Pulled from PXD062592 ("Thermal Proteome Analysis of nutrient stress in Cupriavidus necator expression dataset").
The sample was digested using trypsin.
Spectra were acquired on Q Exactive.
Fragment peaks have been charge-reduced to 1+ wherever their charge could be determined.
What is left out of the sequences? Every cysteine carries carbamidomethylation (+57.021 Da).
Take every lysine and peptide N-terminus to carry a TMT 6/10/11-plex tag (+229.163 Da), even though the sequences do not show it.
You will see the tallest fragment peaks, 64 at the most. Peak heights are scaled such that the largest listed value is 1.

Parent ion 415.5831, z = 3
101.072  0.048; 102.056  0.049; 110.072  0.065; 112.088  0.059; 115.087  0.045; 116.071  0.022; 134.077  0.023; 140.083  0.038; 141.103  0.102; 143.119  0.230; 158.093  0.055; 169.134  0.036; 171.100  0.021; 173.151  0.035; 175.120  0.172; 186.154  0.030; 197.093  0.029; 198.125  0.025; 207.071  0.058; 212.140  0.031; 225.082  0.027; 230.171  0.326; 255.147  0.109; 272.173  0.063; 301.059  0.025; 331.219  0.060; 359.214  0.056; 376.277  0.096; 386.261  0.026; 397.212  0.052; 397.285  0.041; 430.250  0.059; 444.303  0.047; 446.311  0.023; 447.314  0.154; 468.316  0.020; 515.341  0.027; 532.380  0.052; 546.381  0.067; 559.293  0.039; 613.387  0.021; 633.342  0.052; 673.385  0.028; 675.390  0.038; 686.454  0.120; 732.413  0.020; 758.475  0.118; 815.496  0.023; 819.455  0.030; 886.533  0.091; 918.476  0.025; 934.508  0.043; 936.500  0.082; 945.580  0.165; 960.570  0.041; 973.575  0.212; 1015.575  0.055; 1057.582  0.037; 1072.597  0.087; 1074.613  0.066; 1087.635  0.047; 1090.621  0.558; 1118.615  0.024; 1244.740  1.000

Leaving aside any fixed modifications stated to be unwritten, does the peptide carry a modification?
No, none.

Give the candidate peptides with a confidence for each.
EAEGKPR
Est. probability: 0.99

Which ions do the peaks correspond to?
1244.740: parent, 230.171: whole tag, 973.575: b5, 175.120: y1, 945.580: a5, 686.454: y4, 255.147: y2-NH3, 886.533: y6, 272.173: y2, 331.219: a1, 112.088: Imm-R-NH3, 430.250: b2, 359.214: b1, 158.093: y1-NH3, 102.056: Imm-E, 559.293: b3, 815.496: y5